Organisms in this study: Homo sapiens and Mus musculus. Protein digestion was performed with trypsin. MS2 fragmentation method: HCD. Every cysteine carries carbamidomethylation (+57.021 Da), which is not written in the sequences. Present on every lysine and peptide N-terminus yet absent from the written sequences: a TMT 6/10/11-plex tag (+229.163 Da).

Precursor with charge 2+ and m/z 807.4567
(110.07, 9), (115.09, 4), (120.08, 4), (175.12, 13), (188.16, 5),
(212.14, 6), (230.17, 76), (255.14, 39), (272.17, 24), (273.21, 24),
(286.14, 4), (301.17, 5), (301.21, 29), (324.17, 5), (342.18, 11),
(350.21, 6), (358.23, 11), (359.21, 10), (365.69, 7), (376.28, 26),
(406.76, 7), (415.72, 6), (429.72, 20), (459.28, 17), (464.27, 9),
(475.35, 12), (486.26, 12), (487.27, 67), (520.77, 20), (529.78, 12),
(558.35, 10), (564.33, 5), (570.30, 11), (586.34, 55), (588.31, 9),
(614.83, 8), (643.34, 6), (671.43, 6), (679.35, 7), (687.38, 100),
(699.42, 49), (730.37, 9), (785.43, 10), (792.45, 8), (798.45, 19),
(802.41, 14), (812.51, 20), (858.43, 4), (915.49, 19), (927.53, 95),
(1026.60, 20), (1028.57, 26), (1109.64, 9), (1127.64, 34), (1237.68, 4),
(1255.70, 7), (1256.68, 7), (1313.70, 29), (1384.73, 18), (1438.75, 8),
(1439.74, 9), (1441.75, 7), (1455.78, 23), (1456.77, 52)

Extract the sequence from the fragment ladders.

The 2+ precursor ion, m/z 807.4567, has neutral mass 1612.899 Da.

From the C-terminus, the y series, with water plus one proton (19.018) as its origin:
y1 175.12: +156.10 = R
y2 272.17: +97.05 = P
y3 359.21: +87.04 = S
y5 588.31: +229.10 = a mass that would fit Q + T
y6 687.38: +99.07 = V
y7 802.41: +115.03 = D
y8 915.49: +113.08 = L/I
y9 1028.57: +113.08 = L/I
y11 1256.68: +228.11 = a mass that would fit D + L/I, or E + V, or M + P
y12 1313.70: +57.02 = G
The whole peptide (MH+) lies 300.21 above the last y ion, matching A with the terminal +229.16

b-ion series, N-terminus onward, starting at 1.007 (a proton):
b1 301.21: +300.20 = A with the terminal +229.16
b2 358.23: +57.02 = G
b3 487.27: +129.04 = E
b4 586.34: +99.07 = V
b5 699.42: +113.08 = L/I
b6 812.51: +113.09 = L/I
b7 927.53: +115.02 = D
b8 1026.60: +99.07 = V
b9 1127.64: +101.04 = T
b10 1255.70: +128.06 = Q
Last b ion to MH+ minus water: 340.20 = a gap (residues unknown)

This spectrum was matched to AGEVLLDVTQSPR, which has a computed mass of 1612.899 Da. The mass differences alone cannot distinguish L from I.

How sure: 0.99
Fragment ions:
m/z 175.12: y1
m/z 272.17: y2
m/z 359.21: y3
m/z 588.31: y5
m/z 687.38: y6
m/z 802.41: y7
m/z 915.49: y8
m/z 1028.57: y9
m/z 564.33: y10 2+
m/z 1256.68: y11
m/z 1313.70: y12
m/z 301.21: b1
m/z 358.23: b2
m/z 487.27: b3
m/z 586.34: b4
m/z 699.42: b5
m/z 812.51: b6
m/z 927.53: b7
m/z 1026.60: b8
m/z 1127.64: b9
m/z 1255.70: b10
m/z 255.14: y2-NH3
m/z 342.18: y3-NH3
m/z 570.30: y5-H2O
m/z 1109.64: b9-H2O
m/z 273.21: a1
m/z 459.28: a3
m/z 558.35: a4
m/z 671.43: a5
m/z 798.45: precursor-H2O 2+
m/z 286.14: int. GEV
m/z 230.17: tag ion